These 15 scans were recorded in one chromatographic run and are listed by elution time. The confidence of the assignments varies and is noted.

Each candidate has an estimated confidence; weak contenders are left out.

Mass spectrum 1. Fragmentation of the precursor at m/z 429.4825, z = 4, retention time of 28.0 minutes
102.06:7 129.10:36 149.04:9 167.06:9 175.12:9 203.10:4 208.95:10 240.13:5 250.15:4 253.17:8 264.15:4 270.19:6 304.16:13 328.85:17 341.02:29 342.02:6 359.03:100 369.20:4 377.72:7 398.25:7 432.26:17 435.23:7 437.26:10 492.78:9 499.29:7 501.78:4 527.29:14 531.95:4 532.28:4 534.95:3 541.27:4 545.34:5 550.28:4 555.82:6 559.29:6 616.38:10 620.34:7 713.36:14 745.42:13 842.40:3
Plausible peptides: no peptide assigned

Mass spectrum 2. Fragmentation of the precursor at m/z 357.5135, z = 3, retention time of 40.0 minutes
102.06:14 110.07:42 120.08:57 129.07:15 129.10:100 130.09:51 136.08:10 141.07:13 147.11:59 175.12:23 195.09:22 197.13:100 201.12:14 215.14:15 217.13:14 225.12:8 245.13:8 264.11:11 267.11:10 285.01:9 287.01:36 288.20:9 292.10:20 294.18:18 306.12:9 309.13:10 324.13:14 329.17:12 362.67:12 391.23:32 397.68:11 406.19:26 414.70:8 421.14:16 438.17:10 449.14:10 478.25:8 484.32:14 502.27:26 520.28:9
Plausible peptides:
* ELNGHEPFK (0.99)
Backbone bonds with an ion: 6 of 8
Fragment matches:
  147.11 y1+
  294.18 y2+
  391.23 y3+
  520.28 y4+
  329.17 y5++
  414.70 y7++
  129.10 y1-H2O+
  130.09 y1-NH3+
  502.27 y4-H2O+
  406.19 y7-NH3++
  225.12 b2-H2O+
  102.06 a1+
  215.14 a2+
  195.09 int GH
  217.13 int PF-CO
  245.13 int PF
  267.11 int HE
  306.12 int GHE-H2O
  309.13 int NGH
  324.13 int GHE
  438.17 int NGHE
  110.07 H immonium
  120.08 F immonium

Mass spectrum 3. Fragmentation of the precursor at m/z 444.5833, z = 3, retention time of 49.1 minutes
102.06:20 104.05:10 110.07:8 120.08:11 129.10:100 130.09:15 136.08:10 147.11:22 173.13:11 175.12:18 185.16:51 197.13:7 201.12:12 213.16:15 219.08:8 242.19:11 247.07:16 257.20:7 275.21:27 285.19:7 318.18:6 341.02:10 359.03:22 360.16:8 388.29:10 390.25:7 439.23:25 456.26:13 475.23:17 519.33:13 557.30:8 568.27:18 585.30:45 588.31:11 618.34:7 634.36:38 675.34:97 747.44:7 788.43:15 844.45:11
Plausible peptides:
* KAQEQVEKMIK (0.75)
Fragment matches:
  147.11 y1+
  519.33 y4+
  747.44 y6+
  585.30 b5+
  129.10 y1-H2O+
  130.09 y1-NH3+
  242.19 y2-H2O+
  439.23 b4-H2O+
  568.27 b5-NH3+
  557.30 a5+
  102.06 E immonium
  104.05 M immonium

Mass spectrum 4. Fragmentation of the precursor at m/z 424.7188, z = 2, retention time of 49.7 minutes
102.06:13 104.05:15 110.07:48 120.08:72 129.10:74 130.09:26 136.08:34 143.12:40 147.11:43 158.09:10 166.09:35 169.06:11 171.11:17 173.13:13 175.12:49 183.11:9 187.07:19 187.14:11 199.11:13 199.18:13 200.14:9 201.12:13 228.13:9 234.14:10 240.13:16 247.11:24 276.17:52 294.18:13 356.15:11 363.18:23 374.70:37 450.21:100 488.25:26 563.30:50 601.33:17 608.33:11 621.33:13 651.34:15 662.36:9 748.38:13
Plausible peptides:
* EGVISGMR (0.95)
Backbone bonds with an ion: 5 of 7
Fragment matches:
  175.12 y1+
  363.18 y3+
  450.21 y4+
  563.30 y5+
  187.07 b2+
  158.09 y1-NH3+
  169.06 b2-H2O+
  102.06 a1+
  104.05 M immonium

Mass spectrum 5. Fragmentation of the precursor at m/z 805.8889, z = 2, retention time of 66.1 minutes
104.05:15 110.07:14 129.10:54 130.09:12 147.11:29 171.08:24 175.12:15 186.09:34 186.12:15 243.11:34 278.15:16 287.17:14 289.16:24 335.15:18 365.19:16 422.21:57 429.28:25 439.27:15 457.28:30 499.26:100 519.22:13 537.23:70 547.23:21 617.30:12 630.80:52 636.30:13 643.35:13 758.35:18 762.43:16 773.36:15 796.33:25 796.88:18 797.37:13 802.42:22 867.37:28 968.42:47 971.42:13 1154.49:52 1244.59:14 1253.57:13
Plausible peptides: unidentified

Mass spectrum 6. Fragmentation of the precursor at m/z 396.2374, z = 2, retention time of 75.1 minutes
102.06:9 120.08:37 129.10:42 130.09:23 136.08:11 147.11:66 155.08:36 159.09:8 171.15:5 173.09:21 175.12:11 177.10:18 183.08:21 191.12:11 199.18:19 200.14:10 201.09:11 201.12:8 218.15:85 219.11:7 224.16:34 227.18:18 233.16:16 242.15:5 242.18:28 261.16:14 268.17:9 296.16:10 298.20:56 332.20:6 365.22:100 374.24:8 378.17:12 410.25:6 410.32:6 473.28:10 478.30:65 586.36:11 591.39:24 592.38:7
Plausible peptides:
* EALLFAK (0.95)
Backbone bonds with an ion: 5 of 6
Fragment matches:
  147.11 y1+
  218.15 y2+
  365.22 y3+
  478.30 y4+
  591.39 y5+
  201.09 b2+
  129.10 y1-H2O+
  130.09 y1-NH3+
  200.14 y2-H2O+
  201.12 y2-NH3+
  183.08 b2-H2O+
  296.16 b3-H2O+
  102.06 a1+
  173.09 a2+
  191.12 int FA-CO
  199.18 int LL-CO
  219.11 int FA
  227.18 int LL
  233.16 int LF-CO
  261.16 int LF
  332.20 int LFA
  374.24 int LLF
  120.08 F immonium

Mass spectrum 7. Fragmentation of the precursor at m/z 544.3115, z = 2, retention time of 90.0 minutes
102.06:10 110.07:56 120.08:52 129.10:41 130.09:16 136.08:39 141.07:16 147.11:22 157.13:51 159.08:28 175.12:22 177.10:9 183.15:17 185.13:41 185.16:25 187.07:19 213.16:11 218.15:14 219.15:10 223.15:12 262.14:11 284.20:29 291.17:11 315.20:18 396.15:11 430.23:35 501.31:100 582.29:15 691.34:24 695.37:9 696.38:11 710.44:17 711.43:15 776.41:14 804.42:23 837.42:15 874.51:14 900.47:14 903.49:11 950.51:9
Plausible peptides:
* AIVLFNPDAK (0.95)
Backbone bonds with an ion: 6 of 9
Fragment matches:
  147.11 y1+
  218.15 y2+
  430.23 y4+
  691.34 y6+
  804.42 y7+
  903.49 y8+
  185.13 b2+
  284.20 b3+
  129.10 y1-H2O+
  130.09 y1-NH3+
  157.13 a2+
  120.08 F immonium

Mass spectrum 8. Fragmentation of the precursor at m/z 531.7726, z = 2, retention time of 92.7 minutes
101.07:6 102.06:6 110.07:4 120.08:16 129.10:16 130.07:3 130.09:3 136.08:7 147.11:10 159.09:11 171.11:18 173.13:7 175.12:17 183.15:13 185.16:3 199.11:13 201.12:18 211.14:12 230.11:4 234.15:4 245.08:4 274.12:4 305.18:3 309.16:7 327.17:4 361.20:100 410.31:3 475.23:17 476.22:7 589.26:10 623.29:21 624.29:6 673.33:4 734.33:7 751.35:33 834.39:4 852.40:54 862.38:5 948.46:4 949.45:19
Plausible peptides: unidentified

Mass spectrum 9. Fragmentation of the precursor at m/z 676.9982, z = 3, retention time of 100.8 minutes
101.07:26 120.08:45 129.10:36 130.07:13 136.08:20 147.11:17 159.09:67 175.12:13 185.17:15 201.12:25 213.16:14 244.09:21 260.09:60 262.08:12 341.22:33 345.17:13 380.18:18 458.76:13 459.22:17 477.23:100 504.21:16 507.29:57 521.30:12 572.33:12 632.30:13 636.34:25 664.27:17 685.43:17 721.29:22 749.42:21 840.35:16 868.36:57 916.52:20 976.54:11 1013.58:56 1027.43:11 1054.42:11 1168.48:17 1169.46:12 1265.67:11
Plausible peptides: none found

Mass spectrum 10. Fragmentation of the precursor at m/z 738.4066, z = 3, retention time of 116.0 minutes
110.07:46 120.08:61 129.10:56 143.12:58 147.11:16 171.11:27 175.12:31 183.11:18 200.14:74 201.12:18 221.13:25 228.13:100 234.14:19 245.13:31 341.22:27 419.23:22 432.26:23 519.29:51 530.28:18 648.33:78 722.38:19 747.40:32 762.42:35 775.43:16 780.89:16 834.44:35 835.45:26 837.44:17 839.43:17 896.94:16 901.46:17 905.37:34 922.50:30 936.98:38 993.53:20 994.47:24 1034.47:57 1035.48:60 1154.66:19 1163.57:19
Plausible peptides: no confident match
Some peaks fit a peptide that may have been co-isolated: NILSVNAEDFDC(cam)SVESGVTR, 3+, precursor 738.01. Ions: y1+ 175.12, b2+ 228.13, b3+ 341.22, y4+ 432.26, y5+ 519.29, y6+ 648.33, y7+ 747.40

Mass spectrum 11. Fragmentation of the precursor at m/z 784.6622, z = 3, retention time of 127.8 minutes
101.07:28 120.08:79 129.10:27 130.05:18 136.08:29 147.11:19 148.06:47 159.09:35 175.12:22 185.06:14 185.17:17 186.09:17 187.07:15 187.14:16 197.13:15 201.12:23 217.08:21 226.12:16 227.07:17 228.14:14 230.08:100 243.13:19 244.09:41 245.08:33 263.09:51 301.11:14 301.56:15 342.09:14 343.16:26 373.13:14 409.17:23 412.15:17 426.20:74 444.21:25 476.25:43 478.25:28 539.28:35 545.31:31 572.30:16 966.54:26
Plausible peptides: no peptide assigned

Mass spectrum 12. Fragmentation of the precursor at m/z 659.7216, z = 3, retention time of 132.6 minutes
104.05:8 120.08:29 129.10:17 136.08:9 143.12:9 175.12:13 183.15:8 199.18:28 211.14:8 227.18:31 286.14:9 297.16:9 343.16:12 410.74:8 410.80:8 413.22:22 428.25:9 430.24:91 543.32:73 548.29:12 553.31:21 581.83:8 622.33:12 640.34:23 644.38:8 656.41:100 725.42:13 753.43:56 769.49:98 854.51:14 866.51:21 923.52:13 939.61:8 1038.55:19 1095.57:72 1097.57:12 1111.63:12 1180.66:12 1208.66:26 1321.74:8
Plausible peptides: unknown

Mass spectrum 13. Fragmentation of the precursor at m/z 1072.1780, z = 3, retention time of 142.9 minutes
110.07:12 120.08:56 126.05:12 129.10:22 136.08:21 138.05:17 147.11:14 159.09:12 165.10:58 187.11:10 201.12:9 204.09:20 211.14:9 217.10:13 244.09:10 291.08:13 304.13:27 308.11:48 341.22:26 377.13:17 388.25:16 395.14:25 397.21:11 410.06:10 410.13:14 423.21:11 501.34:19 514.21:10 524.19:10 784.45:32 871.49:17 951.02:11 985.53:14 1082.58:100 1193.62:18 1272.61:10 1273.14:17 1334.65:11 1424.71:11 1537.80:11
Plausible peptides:
* FC(cam)SFEGANENVWHVLDVQPNSPADLAGLK (0.90)
Backbone bonds with an ion: 9 of 28
Fragment matches:
  147.11 y1+
  388.25 y4+
  501.34 y5+
  784.45 y8+
  871.49 y9+
  985.53 y10+
  1082.58 y11+
  308.11 b2+
  395.14 b3+
  129.10 y1-H2O+
  1193.62 y12-NH3+
  377.13 b3-H2O+
  244.09 int NE
  397.21 int PADL
  423.21 int VWH
  110.07 H immonium
  120.08 F immonium
  159.09 W immonium

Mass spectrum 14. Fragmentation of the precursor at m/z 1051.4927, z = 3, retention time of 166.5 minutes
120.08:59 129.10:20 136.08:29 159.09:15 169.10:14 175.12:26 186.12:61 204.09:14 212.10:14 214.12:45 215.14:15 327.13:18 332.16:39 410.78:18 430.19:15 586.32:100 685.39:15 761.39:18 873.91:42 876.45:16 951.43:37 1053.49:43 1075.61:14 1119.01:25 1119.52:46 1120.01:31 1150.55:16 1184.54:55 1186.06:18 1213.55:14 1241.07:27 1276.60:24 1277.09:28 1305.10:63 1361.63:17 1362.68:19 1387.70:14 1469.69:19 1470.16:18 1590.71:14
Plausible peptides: no confident match

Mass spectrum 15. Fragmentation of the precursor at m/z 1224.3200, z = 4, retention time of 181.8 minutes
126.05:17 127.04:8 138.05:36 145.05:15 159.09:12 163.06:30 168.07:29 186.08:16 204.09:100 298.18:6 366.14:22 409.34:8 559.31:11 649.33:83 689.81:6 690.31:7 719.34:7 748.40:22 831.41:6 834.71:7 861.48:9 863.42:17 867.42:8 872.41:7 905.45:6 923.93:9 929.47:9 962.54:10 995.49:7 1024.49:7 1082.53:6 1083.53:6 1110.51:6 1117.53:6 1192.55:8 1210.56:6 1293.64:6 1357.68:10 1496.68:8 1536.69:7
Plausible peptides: unassigned

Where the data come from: This one is from Dreissena rostriformis bugensis. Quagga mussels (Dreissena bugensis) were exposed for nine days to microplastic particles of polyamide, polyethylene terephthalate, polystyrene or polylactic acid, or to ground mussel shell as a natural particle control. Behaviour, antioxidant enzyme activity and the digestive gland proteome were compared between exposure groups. Digestive gland lysed in urea/thiourea/CHAPS buffer, sonicated, reduced, alkylated and trypsin-digested in solution; nano-LC on PepMap C18 (50 cm) with 170 min gradient; Q Exactive HF-X data-dependent acquisition, top 15. Sample details: material: digestive gland. enzyme=trypsin. Tandem mass spectra were obtained on Q Exactive HF-X.